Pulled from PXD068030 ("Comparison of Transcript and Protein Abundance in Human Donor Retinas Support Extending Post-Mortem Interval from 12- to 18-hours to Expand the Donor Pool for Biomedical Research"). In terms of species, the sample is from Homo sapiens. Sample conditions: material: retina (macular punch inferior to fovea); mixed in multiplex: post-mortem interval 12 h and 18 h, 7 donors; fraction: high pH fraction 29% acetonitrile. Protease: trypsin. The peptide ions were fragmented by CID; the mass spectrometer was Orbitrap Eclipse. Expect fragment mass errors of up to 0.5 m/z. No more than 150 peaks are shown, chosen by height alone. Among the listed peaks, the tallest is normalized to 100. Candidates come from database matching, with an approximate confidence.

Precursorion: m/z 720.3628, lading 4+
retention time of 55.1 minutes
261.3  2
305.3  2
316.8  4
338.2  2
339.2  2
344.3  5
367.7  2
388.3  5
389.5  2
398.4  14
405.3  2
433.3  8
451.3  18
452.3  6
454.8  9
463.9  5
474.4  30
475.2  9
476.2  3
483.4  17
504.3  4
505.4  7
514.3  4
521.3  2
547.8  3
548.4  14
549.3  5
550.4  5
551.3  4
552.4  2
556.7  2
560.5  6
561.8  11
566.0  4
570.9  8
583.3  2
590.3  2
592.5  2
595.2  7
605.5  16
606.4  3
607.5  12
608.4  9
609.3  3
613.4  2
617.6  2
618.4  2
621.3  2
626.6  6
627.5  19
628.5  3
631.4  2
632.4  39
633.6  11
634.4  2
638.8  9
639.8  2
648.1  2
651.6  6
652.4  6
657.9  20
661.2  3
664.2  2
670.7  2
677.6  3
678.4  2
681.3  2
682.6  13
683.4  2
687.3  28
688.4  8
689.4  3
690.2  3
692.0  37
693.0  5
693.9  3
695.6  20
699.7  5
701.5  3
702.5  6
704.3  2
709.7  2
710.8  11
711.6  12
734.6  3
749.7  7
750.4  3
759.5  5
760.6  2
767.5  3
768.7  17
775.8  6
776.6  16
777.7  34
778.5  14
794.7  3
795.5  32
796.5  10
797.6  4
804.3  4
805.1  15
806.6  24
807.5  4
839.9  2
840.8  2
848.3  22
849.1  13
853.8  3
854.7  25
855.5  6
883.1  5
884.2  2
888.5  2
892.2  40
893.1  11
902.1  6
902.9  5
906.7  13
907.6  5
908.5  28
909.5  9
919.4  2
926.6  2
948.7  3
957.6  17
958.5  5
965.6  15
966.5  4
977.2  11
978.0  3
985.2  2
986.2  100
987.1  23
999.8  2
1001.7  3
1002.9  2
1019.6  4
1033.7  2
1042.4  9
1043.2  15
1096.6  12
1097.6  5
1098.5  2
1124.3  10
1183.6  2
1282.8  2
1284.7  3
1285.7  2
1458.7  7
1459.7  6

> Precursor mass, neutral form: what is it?
2877.422 Da, calculated as (m/z − 1.00728) × 4.

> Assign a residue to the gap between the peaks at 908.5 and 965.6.
Gap: 57.1 | Match: glycine (G) | Residue mass: 57.0

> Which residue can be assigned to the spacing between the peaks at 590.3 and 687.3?
That is a gap of 97.0, so it matches proline (P) (residue mass 97.1).

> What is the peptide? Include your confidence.
[TMTpro]-QAQYLGMSC[Carbamidomethyl]DGPFK[TMTpro]PDHYR, almost certain, 99%

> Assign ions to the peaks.
338.2,y2
398.4,b4++
433.3,b1
504.3,b2
590.3,y4
632.4,b3
633.6,b3 isotope
638.8,y13+++
657.9,y14+++
682.6,y8++
687.3,y5
688.4,y5 isotope
695.6,y15+++
710.8,y9++
768.7,y10++
795.5,b4
796.5,b4 isotope
892.2,y12++
908.5,b5
909.5,b5 isotope
957.6,y13++
965.6,b6
966.5,b6 isotope
986.2,y14++
1042.4,y15++
1096.6,b7 or b14++
1124.3,y16++
1183.6,b8
1458.7,b10
1459.7,b10 isotope